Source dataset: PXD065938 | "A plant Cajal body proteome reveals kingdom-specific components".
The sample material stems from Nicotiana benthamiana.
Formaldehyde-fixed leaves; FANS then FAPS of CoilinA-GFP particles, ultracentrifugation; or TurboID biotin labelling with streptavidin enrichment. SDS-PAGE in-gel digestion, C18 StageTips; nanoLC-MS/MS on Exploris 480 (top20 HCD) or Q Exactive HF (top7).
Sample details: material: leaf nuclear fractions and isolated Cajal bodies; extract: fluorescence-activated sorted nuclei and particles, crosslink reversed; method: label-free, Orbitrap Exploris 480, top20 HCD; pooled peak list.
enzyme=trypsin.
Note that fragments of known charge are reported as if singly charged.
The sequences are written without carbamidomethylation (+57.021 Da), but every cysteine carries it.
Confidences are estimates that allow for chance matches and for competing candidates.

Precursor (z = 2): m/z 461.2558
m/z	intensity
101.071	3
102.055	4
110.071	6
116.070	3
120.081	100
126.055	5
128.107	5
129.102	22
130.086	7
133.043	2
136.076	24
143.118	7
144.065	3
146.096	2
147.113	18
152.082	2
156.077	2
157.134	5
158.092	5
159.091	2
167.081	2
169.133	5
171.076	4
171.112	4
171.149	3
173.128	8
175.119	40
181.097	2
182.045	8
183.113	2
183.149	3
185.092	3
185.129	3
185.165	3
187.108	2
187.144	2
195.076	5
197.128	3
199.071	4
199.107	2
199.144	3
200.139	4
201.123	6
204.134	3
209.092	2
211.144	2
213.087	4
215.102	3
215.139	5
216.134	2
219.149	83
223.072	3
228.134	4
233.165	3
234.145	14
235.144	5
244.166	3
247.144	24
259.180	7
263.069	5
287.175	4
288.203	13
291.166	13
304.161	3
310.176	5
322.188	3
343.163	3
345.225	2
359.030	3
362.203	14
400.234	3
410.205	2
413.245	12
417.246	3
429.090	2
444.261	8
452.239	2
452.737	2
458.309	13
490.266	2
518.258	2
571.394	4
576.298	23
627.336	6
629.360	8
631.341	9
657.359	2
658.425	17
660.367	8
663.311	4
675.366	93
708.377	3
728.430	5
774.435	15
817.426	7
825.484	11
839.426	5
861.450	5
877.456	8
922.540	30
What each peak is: 147.11 (y1); 234.15 (y2); 291.17 (y3); 362.20 (y4); 576.30 (y6); 675.37 (y7); 774.44 (y8); 247.14 (b2); 631.34 (b6); 129.10 (y1-H2O); 130.09 (y1-NH3); 216.13 (y2-H2O); 657.36 (y7-H2O); 219.15 (a2); 452.74 (p-NH3(2+)); 143.12 (VA-CO internal); 171.11 (VA internal); 171.15 (VV-CO internal); 187.11 (VD-CO internal); 199.14 (VV internal); 215.10 (VD internal); 228.13 (VAG internal); 343.16 (DVAG internal); 120.08 (immonium F)
Assignment: FVVDVAGSK (99%)
Precursor error: +0.3 ppm
Explained intensity: 53%
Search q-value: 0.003